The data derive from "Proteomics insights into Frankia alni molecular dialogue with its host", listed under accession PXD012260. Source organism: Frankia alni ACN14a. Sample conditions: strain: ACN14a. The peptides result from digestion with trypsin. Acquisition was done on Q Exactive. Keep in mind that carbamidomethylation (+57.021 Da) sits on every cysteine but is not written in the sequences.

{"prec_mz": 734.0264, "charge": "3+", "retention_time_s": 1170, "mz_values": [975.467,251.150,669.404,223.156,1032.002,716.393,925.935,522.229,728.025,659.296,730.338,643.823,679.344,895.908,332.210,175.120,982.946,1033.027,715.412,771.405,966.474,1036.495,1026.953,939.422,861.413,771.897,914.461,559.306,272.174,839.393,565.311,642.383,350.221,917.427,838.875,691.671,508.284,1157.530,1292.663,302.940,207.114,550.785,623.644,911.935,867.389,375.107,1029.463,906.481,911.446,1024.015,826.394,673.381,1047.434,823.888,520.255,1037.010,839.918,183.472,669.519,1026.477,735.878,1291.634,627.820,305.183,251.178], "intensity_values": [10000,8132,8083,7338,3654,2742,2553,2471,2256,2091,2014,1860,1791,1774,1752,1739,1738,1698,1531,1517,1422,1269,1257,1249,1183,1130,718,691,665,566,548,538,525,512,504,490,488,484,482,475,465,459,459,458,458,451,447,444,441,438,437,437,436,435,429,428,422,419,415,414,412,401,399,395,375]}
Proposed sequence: HLVEAAREHGADAIAHGCTGK
Assignment confidence: firm
Alternative assignments: n/a
PTMs: only the fixed ones
Precursor error: -1.3 ppm
Share of listed intensity explained: 60%
Backbone bonds with an ion: 14 of 20
Source protein: Argininosuccinate synthase (argG, Q0RFB2)
Position in protein: 101-121
Order not fixed by the main ion series: A5-E8, G17-C18, T19-K21
Assigned peaks:
223.16 a2+
251.15 b2+
305.18 y3+
332.21 b3-H2O+
350.22 b3+
522.23 y5+
550.79 b10++
643.82 b12++
659.30 y6+
679.34 b13++
728.03 precursor-H2O+++
730.34 y7+
735.88 b14++
771.41 b15++
826.39 y8-NH3+
839.92 b16++
861.41 y17++
906.48 b8+
914.46 y9+
917.43 y18-NH3++
925.94 y18++
966.47 y19-H2O++
975.47 y19++
1029.46 y10+
1032.00 y20++
1157.53 y12+